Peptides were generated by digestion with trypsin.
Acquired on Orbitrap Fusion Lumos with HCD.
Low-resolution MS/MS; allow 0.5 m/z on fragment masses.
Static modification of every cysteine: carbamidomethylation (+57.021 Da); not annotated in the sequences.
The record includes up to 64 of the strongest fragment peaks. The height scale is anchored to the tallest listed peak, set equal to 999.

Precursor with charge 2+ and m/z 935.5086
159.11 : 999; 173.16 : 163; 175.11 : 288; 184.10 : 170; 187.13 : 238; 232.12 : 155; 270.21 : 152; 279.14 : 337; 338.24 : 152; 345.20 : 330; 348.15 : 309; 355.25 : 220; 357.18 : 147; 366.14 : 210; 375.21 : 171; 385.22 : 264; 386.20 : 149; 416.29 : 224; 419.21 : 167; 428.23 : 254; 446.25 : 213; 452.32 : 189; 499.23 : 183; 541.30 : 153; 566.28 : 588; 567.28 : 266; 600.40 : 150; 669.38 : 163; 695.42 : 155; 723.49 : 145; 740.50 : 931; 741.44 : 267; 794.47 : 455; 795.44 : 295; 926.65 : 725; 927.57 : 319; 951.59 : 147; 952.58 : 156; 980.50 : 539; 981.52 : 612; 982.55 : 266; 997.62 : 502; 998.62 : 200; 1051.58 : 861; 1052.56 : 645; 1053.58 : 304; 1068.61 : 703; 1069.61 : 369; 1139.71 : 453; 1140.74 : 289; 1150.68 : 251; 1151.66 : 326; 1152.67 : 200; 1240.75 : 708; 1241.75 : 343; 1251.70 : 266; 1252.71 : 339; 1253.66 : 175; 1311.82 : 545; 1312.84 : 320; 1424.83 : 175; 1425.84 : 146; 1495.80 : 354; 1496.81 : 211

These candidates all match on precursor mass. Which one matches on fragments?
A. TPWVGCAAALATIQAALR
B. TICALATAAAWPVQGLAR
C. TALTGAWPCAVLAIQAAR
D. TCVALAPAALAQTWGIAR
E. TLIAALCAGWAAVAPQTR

The peptide is TICALATAAAWPVQGLAR (B). b and y ions with a match: 4 for A, 14 for B, 5 for C, 2 for D and 1 for E.

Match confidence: confident, 99%
Marked peaks:
  175.11 y1
  416.29 y4
  740.50 y7
  997.62 y9
  1068.61 y10
  1139.71 y11
  1240.75 y12
  1311.82 y13
  1424.83 y14
  1495.80 y15
  375.21 b3
  446.25 b4
  723.49 y7-NH3
  357.18 b3-H2O
  428.23 b4-H2O
  541.30 b5-H2O
  187.13 a2
  159.11 W immonium
  741.44 y7 isotope
  998.62 y9 isotope
  1069.61 y10 isotope
  1140.74 y11 isotope
  1241.75 y12 isotope
  1312.84 y13 isotope
  1425.84 y14 isotope
  1496.81 y15 isotope